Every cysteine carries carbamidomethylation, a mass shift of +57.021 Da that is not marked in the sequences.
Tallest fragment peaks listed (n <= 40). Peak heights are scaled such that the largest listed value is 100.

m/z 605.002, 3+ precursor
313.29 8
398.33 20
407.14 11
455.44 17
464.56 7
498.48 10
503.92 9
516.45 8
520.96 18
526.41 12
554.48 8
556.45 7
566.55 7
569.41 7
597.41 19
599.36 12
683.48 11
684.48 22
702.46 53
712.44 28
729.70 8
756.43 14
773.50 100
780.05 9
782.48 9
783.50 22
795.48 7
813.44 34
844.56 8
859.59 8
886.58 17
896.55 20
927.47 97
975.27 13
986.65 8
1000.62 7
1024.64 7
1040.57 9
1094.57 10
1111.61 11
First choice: RLANAADTNIAVSELVR (very high, 99%)
Modified residues: none; Elemental formula: C76H133N25O26; Monoisotopic mass: 1811.9854 Da; Intensity explained: 78%; Backbone bonds with an ion: 8 of 16; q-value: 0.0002; Precursor neutral mass: 1811.984 Da
Peaks accounted for:
313.29 8 a3
398.33 20 b8-H2O++
407.14 11 b8++
455.44 17 b9-H2O++ or b4
464.56 7 b9++
498.48 10 ?
503.92 9 ?
516.45 8 y4
520.96 18 b10++
526.41 12 b5
554.48 8 ?
556.45 7 b11++
566.55 7 ?
569.41 7 a6
597.41 19 b6
599.36 12 parent-H2O+++
683.48 11 ?
684.48 22 y6-H2O
702.46 53 y6
712.44 28 b7
729.70 8 ?
756.43 14 y7-NH3
773.50 100 y7
780.05 9 ?
782.48 9 ?
783.50 22 ?
795.48 7 b8-H2O
813.44 34 b8
844.56 8 ?
859.59 8 ?
886.58 17 y8
896.55 20 ?
927.47 97 b9
975.27 13 ?
986.65 8 ?
1000.62 7 y9
1024.64 7 ?
1040.57 9 b10
1094.57 10 b11-NH3
1111.61 11 b11

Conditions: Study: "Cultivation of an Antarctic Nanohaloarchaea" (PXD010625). Cleavage enzyme: trypsin. Acquired on Orbitrap Fusion Lumos. Expect fragment mass errors of up to 0.5 m/z.